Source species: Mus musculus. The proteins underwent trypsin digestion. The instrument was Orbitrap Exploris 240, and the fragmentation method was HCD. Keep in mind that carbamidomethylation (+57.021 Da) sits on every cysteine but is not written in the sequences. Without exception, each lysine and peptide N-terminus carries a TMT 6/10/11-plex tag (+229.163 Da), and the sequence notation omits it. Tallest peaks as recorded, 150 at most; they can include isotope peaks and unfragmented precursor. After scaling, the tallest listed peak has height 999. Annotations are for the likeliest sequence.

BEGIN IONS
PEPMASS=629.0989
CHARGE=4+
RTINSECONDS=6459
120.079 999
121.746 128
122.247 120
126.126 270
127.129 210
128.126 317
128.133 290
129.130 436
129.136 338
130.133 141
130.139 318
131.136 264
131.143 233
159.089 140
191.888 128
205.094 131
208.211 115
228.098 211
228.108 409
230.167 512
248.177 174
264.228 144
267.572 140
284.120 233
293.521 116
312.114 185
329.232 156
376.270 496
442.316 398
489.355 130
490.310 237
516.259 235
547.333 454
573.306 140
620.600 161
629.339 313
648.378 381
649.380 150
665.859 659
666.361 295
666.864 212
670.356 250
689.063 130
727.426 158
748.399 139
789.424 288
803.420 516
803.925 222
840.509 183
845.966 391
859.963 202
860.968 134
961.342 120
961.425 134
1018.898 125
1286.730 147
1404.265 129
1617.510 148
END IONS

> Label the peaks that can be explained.
376.270 [y(1)], 490.310 [y(2)], 547.333 [y(3)], 648.378 [y(4)], 329.232 [b(1)], 442.316 [b(2)], 665.859 [b(9)^2], 803.420 [b(11)^2], 859.963 [b(12)^2], 120.079 [imm. F], 230.167 [whole tag], 126.126 [tag reporter], 127.129 [tag reporter], 128.126 [tag reporter], 128.133 [tag reporter], 129.130 [tag reporter], 129.136 [tag reporter], 130.133 [tag reporter], 130.139 [tag reporter], 131.136 [tag reporter], 131.143 [tag reporter], 649.380 [y(4) 13C], 666.361 [b(9)^2 13C], 666.864 [b(9)^2 13C2], 803.925 [b(11)^2 13C]

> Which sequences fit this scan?
VLPFFERPDFQLFTGNK [confident, 99%]

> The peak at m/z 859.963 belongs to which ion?
At m/z 859.963: b(12)^2, corresponding to the first 12 residues (VLPFFERPDFQL), charge 2+.

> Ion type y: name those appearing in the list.
y1, y2, y3 and y4.